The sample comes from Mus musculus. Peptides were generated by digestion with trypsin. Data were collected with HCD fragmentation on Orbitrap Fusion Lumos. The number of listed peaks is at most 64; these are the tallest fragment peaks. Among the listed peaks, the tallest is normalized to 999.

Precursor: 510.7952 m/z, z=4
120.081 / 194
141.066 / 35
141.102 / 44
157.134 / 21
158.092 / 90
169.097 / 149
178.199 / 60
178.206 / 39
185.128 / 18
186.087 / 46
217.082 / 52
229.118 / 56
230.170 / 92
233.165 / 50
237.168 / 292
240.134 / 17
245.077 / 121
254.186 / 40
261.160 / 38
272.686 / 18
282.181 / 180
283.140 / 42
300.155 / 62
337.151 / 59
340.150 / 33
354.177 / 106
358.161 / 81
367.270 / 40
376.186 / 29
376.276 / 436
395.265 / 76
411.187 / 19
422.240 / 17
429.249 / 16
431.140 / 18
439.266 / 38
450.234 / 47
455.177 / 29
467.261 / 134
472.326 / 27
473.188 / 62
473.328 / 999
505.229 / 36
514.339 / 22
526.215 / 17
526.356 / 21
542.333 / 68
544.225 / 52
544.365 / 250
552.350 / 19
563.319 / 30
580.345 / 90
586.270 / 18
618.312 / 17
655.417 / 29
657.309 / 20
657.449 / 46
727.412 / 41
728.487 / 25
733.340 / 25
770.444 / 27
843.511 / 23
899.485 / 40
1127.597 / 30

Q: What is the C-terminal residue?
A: The residue is lysine (K).

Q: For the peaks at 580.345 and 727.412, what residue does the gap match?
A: The gap equals 147.067 and corresponds to phenylalanine (F), which has a residue mass of 147.068.

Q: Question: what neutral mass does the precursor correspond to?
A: Taking the proton mass 1.00728 off the m/z and then multiplying by 4 gives 2039.152 Da.

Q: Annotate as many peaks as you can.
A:
y1 376.28
y2 473.33
y2²⁺ 237.17
y3 544.37
y3²⁺ 272.69
y4 657.45
y5 728.49
y6 843.51
b2 186.09
b3 283.14
b4 354.18
b5 467.26
b6 580.35
b7 727.41
y3-H2O 526.36
b4-NH3 337.15
b5-NH3 450.23
b6-NH3 563.32
a2 158.09
a5 439.27
a6 552.35
internal AP-CO 141.10
internal AI-CO 157.13
internal AP 169.10
internal AI 185.13
internal DE-CO 217.08
internal ID 229.12
internal IF-CO 233.17
internal APA 240.13
internal DE 245.08
internal IF 261.16
internal PAI 282.18
internal LDA 300.16
internal IDE-H2O 340.15
internal IDE 358.16
internal FID 376.19
internal PAII 395.27
internal DELD 473.19
internal FIDE 505.23
internal PAIIF 542.33
internal PAIIFI 655.42
imm(F) 120.08
whole tag 230.17

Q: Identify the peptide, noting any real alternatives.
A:
* NAPAIIFIDELDAIAPK(tmt) (confidence 99%)

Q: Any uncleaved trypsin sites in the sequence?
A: None.

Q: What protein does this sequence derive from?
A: Transitional endoplasmic reticulum ATPase (Vcp, Q01853), residues 296 to 312.

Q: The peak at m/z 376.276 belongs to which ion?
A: The m/z 376.276 peak is y1, meaning the last residue (K), charge 1+.

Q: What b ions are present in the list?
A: b2, b3, b4, b5, b6 and b7.